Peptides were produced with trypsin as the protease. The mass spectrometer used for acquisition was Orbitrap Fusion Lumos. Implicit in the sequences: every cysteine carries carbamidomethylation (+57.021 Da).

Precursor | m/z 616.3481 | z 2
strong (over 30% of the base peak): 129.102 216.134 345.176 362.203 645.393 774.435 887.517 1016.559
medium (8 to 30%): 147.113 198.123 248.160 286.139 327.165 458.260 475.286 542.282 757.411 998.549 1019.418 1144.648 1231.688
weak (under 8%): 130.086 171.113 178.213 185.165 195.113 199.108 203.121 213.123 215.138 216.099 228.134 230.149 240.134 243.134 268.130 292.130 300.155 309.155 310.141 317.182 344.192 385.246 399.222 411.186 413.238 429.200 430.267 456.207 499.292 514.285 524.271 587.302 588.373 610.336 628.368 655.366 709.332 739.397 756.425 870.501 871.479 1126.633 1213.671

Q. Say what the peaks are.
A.
y1-H2O	129.102
y1-NH3	130.086
y1	147.113
int GL	171.113
b2-H2O	198.123
b2-NH3	199.108
int EL-CO	215.138
int NT	216.099
b2	216.134
int IN	228.134
y2-H2O	230.149
int EL	243.134
y2	248.160
int LEG	300.155
a3	317.182
b3-H2O	327.165
y3-H2O	344.192
b3	345.176
y3	362.203
int LEGL	413.238
int ELEG	429.200
a4	430.267
b4	458.260
y4	475.286
b5	587.302
y5	588.373
y6-NH3	628.368
y6	645.393
b7-H2O	739.397
y7-H2O	756.425
b7	757.411
y7	774.435
y8	887.517
y9-H2O	998.549
y9	1016.559
y10	1144.648
p	1231.688

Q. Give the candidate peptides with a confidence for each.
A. SKELEGLINTK
Confidence in the match: 0.99
Not ruled out: none close

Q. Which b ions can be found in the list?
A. b2, b3, b4, b5 and b7.

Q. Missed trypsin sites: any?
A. Yes, 1; the enzyme did not cut after K2.

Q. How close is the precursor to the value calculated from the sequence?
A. The expected m/z is 616.3483, making the error -0.3 ppm.

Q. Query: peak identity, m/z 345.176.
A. m/z: 345.176 | Ion: b3 | Description: the first 3 residues (SKE), charge 1+